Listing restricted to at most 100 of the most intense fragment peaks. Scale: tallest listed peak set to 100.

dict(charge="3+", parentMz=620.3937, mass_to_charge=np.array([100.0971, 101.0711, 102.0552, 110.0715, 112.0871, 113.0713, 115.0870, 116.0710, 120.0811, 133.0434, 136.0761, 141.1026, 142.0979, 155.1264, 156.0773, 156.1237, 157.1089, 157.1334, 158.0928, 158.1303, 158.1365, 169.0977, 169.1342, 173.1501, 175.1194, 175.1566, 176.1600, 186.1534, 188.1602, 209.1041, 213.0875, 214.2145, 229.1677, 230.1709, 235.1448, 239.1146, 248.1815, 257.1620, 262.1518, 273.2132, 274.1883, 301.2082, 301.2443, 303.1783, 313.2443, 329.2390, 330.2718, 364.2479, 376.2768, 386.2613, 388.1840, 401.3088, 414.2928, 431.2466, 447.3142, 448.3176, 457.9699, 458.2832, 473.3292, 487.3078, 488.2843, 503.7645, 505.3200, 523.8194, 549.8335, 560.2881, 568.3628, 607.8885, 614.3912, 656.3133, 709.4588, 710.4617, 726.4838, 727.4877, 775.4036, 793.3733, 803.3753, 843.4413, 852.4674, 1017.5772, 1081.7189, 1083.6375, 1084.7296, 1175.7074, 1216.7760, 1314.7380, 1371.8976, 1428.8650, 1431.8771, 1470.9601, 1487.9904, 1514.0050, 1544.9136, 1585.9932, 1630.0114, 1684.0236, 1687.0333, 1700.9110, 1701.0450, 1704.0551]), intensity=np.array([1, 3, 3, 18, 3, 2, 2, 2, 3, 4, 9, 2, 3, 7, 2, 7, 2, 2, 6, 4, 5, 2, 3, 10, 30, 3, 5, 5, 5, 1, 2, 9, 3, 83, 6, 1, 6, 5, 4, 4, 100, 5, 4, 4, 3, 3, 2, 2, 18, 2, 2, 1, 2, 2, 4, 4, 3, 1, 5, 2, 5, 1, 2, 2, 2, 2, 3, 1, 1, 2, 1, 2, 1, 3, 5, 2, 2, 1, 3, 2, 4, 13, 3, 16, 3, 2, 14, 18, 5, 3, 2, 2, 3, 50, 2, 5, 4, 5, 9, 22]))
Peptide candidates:
* [TMT6plex]-ALQK[TMT6plex]K[TMT6plex]DVDVR, probability 0.99
Modifications: a TMT 6/10/11-plex tag on the N-terminus, a TMT 6/10/11-plex tag on K4 and a TMT 6/10/11-plex tag on K5; Elemental formula: C74[13C]12H150N19[15N]3O22; Calculated mass: 1858.1609 Da; Matched intensity: 50%; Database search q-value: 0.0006; Neutral mass: 1858.159 Da; Order taken from the database: Q3-D6
Explained peaks: 101.0711 = imm. Q; 112.0871 = imm. R-NH3; 157.1089 = y1-H2O; 158.0928 = y1-NH3; 175.1194 = y1; 230.1709 = intact tag; 257.1620 = y2-NH3; 273.2132 = a1; 274.1883 = y2; 301.2082 = b1; 414.2928 = b2; 488.2843 = y4; 614.3912 = precursor-H2O³⁺; 1371.8976 = b6; 1428.8650 = y8-NH3; 1470.9601 = b7; 1585.9932 = b8

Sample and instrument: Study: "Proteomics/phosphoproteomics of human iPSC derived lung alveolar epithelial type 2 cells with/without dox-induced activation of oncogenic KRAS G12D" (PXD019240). Sampled organism(s): Homo sapiens. Conditions of this sample: strain: iPSC line with NKX2-1 GFP and SFTPC tdTomato reporters; material: iPSC-derived alveolar epithelial type 2 cells; genotype: doxycycline-inducible KRAS G12D in AAVS1; extract: whole proteome; tmt mix: doxycycline vs vehicle. Protease used: trypsin. Instrument used: Q Exactive HF-X. The software merged each recognised isotope cluster into one peak at charge 1.